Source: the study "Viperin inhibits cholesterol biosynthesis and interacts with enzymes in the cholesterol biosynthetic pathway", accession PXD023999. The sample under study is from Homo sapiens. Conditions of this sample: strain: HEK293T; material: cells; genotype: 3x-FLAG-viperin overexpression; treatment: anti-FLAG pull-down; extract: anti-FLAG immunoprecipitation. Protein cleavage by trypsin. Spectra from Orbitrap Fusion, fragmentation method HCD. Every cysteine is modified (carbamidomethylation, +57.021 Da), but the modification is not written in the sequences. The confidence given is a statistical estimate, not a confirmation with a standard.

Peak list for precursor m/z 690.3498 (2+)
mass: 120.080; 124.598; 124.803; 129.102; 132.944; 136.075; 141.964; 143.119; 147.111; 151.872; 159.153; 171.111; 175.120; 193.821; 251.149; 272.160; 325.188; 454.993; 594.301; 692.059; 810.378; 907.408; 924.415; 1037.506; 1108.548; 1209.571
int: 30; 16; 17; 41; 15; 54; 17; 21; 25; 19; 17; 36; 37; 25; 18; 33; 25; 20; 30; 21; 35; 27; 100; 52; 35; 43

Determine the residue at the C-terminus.
Arginine (R)

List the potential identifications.
  AVTALNSESNFAR | 0.99

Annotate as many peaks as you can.
y8: 924.415
y9: 1037.506
y11: 1209.571
y1: 175.120
b2: 171.111
y10: 1108.548
y7: 810.378
b3: 272.160
imm. F: 120.080
y5: 594.301
y8-NH3: 907.408
b4-H2O: 325.188
a2: 143.119

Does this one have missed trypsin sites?
No missed cleavages.

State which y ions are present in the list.
y1, y5, y7, y8, y9, y10 and y11.